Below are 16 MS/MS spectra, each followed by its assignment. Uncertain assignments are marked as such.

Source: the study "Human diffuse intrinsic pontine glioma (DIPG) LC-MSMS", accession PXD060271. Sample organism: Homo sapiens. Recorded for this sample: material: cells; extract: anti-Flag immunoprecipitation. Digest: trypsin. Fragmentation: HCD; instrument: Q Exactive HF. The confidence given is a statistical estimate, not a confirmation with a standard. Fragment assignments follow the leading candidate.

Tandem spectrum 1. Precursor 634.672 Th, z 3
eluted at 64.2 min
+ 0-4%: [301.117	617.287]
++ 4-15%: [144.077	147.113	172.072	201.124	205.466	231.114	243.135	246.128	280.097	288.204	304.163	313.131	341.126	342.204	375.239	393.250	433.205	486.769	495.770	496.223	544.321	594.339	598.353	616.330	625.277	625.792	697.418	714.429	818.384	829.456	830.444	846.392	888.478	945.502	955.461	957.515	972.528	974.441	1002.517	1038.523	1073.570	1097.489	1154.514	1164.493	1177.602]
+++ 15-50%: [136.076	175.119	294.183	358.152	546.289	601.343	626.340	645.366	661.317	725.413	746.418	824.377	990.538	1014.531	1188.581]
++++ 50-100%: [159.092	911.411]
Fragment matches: y1 +R (175.119); y2 +I (288.204); y4 +QQ (544.321); y5 +G (601.343); y6 +I (714.429); y7 +D (829.456); y9 +GA (957.515); y10 +G (1014.531); y11 +Y (1177.602); b5 (626.340); b6 +V (725.413); b7 +Y (888.478); b8 +G (945.502); b9 +G (1002.517); b10 +A (1073.570); b11 +D (1188.581); a5 (598.353); a6 (697.418); int. GGAD (301.117); imm. Y (136.076)
Top hit: VR[+14.0157]PC[+57.0215]VVYGGADIGQQIR
ID confidence: high, 85%
Calculated monoisotopic mass: 1900.9942 Da; Share of listed intensity explained: 28%

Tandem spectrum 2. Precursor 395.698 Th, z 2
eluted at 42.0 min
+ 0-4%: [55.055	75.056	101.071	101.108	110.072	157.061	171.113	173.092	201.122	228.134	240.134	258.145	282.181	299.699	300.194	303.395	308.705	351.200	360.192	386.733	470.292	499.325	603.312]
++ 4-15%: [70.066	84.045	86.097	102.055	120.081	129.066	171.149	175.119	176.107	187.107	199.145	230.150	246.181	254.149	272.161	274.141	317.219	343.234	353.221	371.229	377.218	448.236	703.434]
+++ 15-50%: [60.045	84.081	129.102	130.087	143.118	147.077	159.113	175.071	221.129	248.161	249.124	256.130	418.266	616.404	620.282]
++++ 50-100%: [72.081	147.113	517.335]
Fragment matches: none
Top hit: no confident match

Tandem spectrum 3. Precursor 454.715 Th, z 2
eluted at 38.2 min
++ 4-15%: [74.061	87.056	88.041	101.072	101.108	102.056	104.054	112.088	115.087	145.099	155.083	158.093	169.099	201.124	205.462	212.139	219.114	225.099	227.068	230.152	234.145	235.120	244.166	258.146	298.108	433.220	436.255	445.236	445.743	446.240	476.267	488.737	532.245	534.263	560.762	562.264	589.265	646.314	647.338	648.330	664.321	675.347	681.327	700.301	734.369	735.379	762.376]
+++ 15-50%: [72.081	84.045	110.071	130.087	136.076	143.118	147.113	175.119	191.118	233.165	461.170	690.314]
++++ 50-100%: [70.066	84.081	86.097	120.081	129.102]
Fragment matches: y1 +K (147.113); y2 +C[+47.9847] (298.108); y3 +Y (461.170); y4 +K (589.265); y5 +T (690.314); b2 +AF (219.114); y1-H2O (129.102); y1-NH3 (130.087); a2 (191.118); imm. T (74.061); imm. K-NH3 (84.081); imm. K (101.108); imm. F (120.081); imm. Y (136.076)
Top hit: AFTKYC[+47.9847]K
ID confidence: high, 90%
Calculated monoisotopic mass: 907.4110 Da; Share of listed intensity explained: 43%; From protein: Large ribosomal subunit protein uL3 (RPL3, P39023)

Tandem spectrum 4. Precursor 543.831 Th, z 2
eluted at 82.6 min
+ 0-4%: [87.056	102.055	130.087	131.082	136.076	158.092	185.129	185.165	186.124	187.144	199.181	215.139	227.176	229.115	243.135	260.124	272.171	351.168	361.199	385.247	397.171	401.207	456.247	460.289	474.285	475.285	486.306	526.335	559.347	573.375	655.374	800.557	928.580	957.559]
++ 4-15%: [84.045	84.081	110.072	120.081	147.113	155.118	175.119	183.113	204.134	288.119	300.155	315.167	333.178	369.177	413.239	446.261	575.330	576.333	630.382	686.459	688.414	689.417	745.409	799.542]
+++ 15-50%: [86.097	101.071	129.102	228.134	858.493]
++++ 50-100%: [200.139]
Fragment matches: y1 +R (175.119); y4 +LAT (460.289); y5 +I (573.375); y6 +I (686.459); y7 +I (799.542); y8 +E (928.580); b2 +[+57.0215]-TE (288.119); b3 +I (401.207); y1-NH3 (158.092); a1 (131.082); a2 (260.124); imm. E-H2O (84.045); imm. L/I (86.097); imm. E (102.055)
Top hit: [+57.0215]-TEIIILATR
ID confidence: low, 45%
Other candidates: TE[+57.0215]IIILATR [very low, 30%]
The site of the modification is ambiguous.

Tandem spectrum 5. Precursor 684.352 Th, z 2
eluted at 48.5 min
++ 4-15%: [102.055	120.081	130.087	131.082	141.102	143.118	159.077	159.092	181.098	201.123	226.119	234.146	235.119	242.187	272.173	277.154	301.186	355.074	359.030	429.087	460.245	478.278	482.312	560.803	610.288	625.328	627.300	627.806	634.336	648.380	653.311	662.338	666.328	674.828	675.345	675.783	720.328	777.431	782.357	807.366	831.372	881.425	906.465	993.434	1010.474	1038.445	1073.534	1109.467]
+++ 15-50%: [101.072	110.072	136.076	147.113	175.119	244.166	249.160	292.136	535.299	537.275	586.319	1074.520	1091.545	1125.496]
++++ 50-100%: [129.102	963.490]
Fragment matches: y1 +K (147.113); y2 +P (244.166); y4 +PH[+57.0215] (535.299); y5 +L (648.380); y6 +E (777.431); y7 +E (906.465); y8 +G (963.490); y9 +Q (1091.545); y10^2 +Y (627.806); b2 +IY (277.154); b6 (720.328); y1-H2O (129.102); y1-NH3 (130.087); y9-H2O (1073.534); y9-NH3 (1074.520); y9-H2O^2 (537.275); a2 (249.160); prec-H2O^2 (675.345); imm. Q (101.072); imm. E (102.055); imm. H (110.072); imm. Y (136.076)
Top hit: IYQGEELPH[+57.0215]PK
ID confidence: moderate, 70%

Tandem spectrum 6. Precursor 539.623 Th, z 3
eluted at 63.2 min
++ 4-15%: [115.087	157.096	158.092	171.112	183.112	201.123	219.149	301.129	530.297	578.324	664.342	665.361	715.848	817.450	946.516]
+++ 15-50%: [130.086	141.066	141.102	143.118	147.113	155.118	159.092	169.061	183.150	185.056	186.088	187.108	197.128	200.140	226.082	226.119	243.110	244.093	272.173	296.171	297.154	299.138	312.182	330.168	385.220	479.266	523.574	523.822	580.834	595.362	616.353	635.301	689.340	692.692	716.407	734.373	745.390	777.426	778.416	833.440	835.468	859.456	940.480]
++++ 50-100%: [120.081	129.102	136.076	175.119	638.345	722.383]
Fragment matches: y1 +R (175.119); y2 +H (312.182); y4 +H[+57.0215]E (635.301); y5 +V (734.373); y6 +V (833.440); y7 +L (946.516); y10^2 +TDL (638.345); b2 +AN (186.088); b3 +G (243.110); b2-NH3 (169.061); b3-NH3 (226.082); a2 (158.092); int. TDL (330.168)
Top hit: ANGVTDLLVVH[+57.0215]EHR
ID confidence: low, 50%
Other candidates: ANGVTDLLVVHE[+57.0215]HR [very low, 20%]
The site of the modification is ambiguous.

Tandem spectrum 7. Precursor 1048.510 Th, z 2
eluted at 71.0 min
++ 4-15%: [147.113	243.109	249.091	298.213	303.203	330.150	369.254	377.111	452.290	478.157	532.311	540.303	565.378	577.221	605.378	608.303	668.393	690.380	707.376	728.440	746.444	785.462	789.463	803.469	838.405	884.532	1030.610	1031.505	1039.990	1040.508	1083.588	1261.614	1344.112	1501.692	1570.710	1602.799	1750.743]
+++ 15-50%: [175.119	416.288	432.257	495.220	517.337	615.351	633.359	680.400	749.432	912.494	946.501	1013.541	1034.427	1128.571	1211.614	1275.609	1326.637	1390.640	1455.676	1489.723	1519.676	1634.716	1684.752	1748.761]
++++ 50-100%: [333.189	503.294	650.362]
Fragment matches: y1 +K (147.113); b14^2 (838.405); b9-H2O (1040.508); b11-NH3 (1275.609); prec-NH3^2 (1039.990)
Top hit: VIEC[+57.0215]DVVKDYAFVHME[+14.0157]K
ID confidence: very low, 25%

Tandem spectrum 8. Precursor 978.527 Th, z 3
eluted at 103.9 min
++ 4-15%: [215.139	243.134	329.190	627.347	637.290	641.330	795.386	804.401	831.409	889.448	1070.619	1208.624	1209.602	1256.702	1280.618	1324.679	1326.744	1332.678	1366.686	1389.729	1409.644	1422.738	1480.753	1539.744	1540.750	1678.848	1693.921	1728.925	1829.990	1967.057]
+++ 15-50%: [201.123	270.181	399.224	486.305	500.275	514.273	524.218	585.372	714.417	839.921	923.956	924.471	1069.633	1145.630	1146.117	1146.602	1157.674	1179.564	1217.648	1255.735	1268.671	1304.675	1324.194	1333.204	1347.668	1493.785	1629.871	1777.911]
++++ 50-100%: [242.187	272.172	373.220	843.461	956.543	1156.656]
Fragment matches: y2 +PR (272.172); y3 +T (373.220); y4 +I (486.305); y5 +V (585.372); y6 +E (714.417); y7 +E (843.461); y8 +L (956.543); y9 +L (1069.633); y10 +S (1156.656); y11 +V (1255.735); y15 (1629.871); y16 +V (1728.925); y17 +T (1829.990); y18 +H (1967.057); y22^2 (1217.648); y24^2 +ET (1332.678); b2 +[+57.0215]-VL (270.181); b3 +E (399.224); b4 +T (500.275); b11 (1304.675); b14^2 +SSE (804.401); b15 +A (1678.848); b15^2 (839.921); b16 +V (1777.911); b16^2 (889.448); y24-NH3^2 (1324.194); b14-H2O^2 (795.386); b15-NH3^2 (831.409); b17-H2O^2 (923.956); a2 (242.187); int. TV (201.123); int. IT (215.139); int. LE (243.134)
Top hit: [+57.0215]-VLETPQEIHTVSSEAVSLLEEVITPR
ID confidence: moderate, 65%

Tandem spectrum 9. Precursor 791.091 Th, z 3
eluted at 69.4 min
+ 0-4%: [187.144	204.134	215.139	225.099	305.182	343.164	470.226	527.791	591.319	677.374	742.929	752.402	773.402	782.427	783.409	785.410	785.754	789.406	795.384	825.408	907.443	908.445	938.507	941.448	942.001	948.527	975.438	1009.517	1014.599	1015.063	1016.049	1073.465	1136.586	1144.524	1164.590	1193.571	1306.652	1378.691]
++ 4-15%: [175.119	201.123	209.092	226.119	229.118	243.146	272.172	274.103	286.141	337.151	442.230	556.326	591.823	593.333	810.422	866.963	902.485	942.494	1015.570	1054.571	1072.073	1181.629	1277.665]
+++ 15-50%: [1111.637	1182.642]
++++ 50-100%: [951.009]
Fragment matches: y1 +R (175.119); y2 +P (272.172); y13^2 (810.422); y14^2 +L (866.963); y15^2 +A (902.485); y16^2 +P (951.009); y17^2 +K (1015.063); y18^2 +N (1072.073); b2 +VE (229.118); b3 +N (343.164); y9-NH3^2 (593.333); y16-H2O^2 (942.001); y16-NH3^2 (942.494); b16-NH3^2 (907.443); a2 (201.123); prec-NH3^3 (785.410); int. NK (243.146); y17^2 M+1 (1015.570)
Top hit: VENKPALSSNEQLC[+57.0215]FLVR[+14.0157]PR
ID confidence: very low, 20%
Other candidates: VENKPALSSNE[+14.0157]QLC[+57.0215]FLVRPR [very low, 15%]
The site of the modification is ambiguous.

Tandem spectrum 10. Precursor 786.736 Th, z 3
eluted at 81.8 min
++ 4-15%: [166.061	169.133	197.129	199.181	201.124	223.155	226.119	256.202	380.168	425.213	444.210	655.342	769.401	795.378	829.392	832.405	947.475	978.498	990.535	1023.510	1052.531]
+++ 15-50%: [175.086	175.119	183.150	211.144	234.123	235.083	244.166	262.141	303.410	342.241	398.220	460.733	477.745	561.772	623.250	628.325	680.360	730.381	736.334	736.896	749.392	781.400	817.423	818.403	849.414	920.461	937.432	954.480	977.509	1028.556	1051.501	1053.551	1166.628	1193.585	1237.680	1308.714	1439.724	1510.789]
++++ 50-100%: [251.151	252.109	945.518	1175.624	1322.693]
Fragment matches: none
Top hit: none found

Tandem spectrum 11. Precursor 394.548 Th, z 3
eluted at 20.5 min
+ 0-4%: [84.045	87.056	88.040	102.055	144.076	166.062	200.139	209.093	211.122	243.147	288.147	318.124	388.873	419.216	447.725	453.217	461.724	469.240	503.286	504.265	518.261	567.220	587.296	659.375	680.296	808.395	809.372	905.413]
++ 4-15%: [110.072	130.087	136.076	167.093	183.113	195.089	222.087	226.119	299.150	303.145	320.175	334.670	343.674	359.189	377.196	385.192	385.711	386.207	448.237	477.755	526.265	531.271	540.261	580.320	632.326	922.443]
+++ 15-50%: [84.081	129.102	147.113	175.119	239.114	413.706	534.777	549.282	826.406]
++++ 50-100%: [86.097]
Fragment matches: y1 +K (147.113); y4 +ENL (503.286); y5 +E (632.326); y6 +H[+57.0215] (826.406); y6^2 (413.706); y7^2 +K (477.755); y8^2 +N (534.777); b6 (808.395); b7 +N (922.443); b7^2 (461.724); b8^2 +L (518.261); y1-H2O (129.102); y1-NH3 (130.087); y6-NH3 (809.372); y7-NH3^2 (469.240); y8-NH3^2 (526.265); b7-NH3 (905.413); a2 (200.139); prec-NH3^3 (388.873); int. NK (243.147); int. H[+57.0215]EEN (567.220); imm. E-H2O (84.045); imm. K-NH3 (84.081); imm. L/I (86.097); imm. N (87.056); imm. E (102.055); imm. H (110.072)
Top hit: LNKH[+57.0215]EENLK
ID confidence: moderate, 75%

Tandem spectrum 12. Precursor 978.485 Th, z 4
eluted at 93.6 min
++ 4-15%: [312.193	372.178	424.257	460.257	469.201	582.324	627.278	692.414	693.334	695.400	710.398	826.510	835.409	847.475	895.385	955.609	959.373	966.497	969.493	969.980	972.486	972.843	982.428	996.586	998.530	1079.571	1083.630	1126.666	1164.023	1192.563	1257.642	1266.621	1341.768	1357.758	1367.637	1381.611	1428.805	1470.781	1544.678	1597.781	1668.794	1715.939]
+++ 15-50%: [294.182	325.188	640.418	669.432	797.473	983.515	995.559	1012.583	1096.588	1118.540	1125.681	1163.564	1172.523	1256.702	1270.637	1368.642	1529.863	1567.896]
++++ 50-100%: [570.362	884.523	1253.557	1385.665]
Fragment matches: y5 (570.362); y6 +V (669.432); y8 +SQ (884.523); y9 +Q (1012.583); y10 +L (1125.681); y11 +M (1256.702); y12 +T (1357.758); y14 +PL (1567.896); b6 (710.398); b8 +SW (983.515); b9 +L (1096.588); b10 +C[+71.0371] (1270.637); b11 +D (1385.665); b11^2 (693.334); b14 +PDA (1668.794); b20^2 (1172.523); y9-NH3 (995.559); b9-NH3 (1079.571); b11-NH3 (1368.642); b20-NH3^2 (1164.023); int. TPL-H2O (294.182); int. TPL (312.193); int. PVQ (325.188); int. VPNI (424.257)
Top hit: QTRPVQSWLC[+71.0371]DPDAMEQGETPLTMLQSQVPNIVK
ID confidence: low, 40%

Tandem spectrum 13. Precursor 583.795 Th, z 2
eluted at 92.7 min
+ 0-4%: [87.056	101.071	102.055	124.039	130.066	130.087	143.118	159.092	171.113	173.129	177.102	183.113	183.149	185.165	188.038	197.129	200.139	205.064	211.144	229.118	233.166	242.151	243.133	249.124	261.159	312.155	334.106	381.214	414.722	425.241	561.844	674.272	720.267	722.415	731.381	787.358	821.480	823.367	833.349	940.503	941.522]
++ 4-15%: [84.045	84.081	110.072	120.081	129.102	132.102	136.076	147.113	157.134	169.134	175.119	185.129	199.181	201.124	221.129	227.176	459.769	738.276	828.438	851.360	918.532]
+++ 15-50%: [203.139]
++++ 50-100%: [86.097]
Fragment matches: y1 +L (132.102); y2 +A (203.139); b2 +GM[+15.9949] (205.064); b3 +E (334.106); b7 (738.276); b8 +I (851.360); y2-H2O (185.129); b7-H2O (720.267); b8-CH4SO (787.358); b8-H2O (833.349); a8 (823.367); int. II-CO (199.181); int. II (227.176); int. GAI (242.151); imm. E-H2O (84.045); imm. L/I (86.097); imm. E (102.055); imm. F (120.081)
Top hit: GM[+15.9949]EFEGAIIAL
ID confidence: very high, 99%
Calculated monoisotopic mass: 1165.5689 Da; Share of listed intensity explained: 59%; From protein: Protein transport protein Sec61 subunit alpha isoform 1 (SEC61A1, P61619)

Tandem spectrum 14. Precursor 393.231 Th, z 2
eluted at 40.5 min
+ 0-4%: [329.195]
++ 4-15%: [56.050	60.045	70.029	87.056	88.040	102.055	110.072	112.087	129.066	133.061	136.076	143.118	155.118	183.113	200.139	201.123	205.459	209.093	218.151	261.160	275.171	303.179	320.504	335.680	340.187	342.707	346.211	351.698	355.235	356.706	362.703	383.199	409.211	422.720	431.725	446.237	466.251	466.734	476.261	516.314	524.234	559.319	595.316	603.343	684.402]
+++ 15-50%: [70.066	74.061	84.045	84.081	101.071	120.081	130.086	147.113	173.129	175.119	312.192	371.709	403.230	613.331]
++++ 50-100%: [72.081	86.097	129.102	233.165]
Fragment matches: y1 +K (147.113); y2 +A (218.151); y3 +G (275.171); y4 +A (346.211); y5 +G (403.230); y6 +L (516.314); y7 +S (603.343); b2 +T[-18.0106]V (183.113); y1-H2O (129.102); y1-NH3 (130.086); y2-H2O (200.139); y2-NH3 (201.123); y8-H2O (684.402); y8-H2O^2 (342.707); a1 (56.050); a2 (155.118); imm. S (60.045); imm. V (72.081); imm. K-NH3 (84.081); imm. L/I (86.097)
Top hit: T[-18.0106]VSLGAGAK
ID confidence: low, 50%
Other candidates: TVS[-18.0106]LGAGAK [very low, 30%]
The site of the modification is ambiguous.
From protein: Nucleophosmin (NPM1, P06748)

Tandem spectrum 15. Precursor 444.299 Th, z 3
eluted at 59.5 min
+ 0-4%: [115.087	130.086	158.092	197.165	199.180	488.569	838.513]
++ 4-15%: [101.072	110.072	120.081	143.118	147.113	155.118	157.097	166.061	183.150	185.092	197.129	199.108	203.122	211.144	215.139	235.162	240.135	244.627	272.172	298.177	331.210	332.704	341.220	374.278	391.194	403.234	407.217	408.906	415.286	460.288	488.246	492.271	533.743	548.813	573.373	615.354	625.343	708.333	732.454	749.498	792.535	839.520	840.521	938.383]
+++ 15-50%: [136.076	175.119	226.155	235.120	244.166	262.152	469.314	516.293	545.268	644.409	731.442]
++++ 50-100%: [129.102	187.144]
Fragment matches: y1 +K (147.113); y2 +P (244.166); y4 +PK (469.314); y4^2 (235.162); y7 +PLI (792.535); y11^3 (415.286); b2 +SP (185.092); b3 +I (298.177); b7 (749.498); y1-H2O (129.102); y1-NH3 (130.086); y2-H2O (226.155); a2 (157.097)
Top hit: SPIIKPLIPKPK
ID confidence: very high, 99%
Calculated monoisotopic mass: 1329.8748 Da; Share of listed intensity explained: 31%; From protein: WD repeat and HMG-box DNA-binding protein 1 (WDHD1, O75717)

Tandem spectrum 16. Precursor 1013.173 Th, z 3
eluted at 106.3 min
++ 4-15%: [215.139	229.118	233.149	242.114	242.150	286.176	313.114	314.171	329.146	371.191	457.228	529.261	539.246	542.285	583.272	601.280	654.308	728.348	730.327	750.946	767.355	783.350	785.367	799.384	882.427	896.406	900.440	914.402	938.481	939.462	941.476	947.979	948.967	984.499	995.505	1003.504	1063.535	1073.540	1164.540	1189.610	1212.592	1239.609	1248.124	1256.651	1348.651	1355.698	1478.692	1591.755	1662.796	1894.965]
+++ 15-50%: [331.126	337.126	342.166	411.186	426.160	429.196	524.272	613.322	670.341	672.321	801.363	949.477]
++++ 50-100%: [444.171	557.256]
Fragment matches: none
Top hit: none found